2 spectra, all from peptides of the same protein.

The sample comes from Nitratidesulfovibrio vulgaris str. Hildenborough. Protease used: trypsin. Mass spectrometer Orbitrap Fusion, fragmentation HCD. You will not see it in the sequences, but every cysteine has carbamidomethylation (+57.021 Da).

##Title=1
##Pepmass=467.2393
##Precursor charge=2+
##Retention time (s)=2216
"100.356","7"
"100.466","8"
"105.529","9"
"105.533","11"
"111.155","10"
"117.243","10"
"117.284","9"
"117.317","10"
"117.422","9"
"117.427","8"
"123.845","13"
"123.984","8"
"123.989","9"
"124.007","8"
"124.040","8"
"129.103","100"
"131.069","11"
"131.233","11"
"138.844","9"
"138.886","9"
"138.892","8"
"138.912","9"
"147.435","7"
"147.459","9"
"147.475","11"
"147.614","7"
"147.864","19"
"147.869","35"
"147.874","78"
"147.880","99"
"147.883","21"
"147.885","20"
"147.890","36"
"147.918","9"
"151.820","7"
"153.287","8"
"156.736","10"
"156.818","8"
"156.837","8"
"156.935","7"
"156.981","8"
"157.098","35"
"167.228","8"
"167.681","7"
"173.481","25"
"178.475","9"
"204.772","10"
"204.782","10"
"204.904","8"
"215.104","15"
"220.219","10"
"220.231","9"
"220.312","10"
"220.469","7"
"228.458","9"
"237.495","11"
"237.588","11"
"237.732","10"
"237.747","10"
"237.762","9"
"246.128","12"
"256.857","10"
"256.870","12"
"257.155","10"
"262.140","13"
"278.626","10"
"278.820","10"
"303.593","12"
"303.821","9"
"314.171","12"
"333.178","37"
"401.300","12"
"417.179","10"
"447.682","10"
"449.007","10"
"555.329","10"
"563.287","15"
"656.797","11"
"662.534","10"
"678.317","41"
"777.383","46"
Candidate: GVVDVMADK (confidence 0.99)
Fragment annotation: {"262.140": "y2", "333.178": "y3", "563.287": "y5", "678.317": "y6", "777.383": "y7", "157.098": "b2", "129.103": "a2", "314.171": "internal VVD", "417.179": "internal DVMA"}

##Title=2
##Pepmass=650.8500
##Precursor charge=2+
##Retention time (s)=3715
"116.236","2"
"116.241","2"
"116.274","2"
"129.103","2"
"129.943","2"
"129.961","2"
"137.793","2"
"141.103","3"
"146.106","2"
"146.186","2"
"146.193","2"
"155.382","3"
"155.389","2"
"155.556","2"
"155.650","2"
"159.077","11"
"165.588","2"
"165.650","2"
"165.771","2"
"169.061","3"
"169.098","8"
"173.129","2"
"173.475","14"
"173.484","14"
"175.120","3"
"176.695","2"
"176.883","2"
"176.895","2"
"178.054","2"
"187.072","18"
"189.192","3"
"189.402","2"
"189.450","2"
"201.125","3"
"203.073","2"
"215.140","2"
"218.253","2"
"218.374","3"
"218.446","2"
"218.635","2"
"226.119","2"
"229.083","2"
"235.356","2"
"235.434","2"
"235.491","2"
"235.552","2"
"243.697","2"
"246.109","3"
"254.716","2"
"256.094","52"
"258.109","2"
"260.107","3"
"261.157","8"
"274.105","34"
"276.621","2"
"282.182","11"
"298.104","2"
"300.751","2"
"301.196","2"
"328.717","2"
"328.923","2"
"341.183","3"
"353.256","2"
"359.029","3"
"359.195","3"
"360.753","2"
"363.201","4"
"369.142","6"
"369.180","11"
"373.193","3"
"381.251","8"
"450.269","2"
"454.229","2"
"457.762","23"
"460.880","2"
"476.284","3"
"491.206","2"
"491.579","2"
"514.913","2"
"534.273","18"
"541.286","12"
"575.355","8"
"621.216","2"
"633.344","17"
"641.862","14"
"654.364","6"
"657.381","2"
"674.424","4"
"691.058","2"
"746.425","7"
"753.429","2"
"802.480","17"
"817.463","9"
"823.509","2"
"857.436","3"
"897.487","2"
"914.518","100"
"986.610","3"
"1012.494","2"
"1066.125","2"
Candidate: DASLPAIVCINK (confidence 0.99)
Fragment annotation: {"261.157": "y2", "534.273": "y4", "633.344": "y5", "746.425": "y6", "817.463": "y7", "914.518": "y8", "457.762": "y8^2", "187.072": "b2", "274.105": "b3", "129.103": "y1-H2O", "897.487": "y8-NH3", "169.061": "b2-H2O", "256.094": "b3-H2O", "369.180": "b4-H2O", "159.077": "a2", "246.109": "a3", "141.103": "internal PA-CO", "169.098": "internal PA", "173.129": "internal SL-CO", "201.125": "internal SL", "260.107": "internal VC", "282.182": "internal LPA", "373.193": "internal IVC", "381.251": "internal PAIV", "541.286": "internal PAIVC", "654.364": "internal PAIVCI"}

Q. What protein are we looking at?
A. Elongation factor G (DVU_0881, Q72DP8).

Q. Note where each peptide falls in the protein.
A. DASLPAIVCINK (123-134), GVVDVMADK (172-180).

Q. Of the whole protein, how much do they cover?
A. Coverage = 21/688 residues = 3%.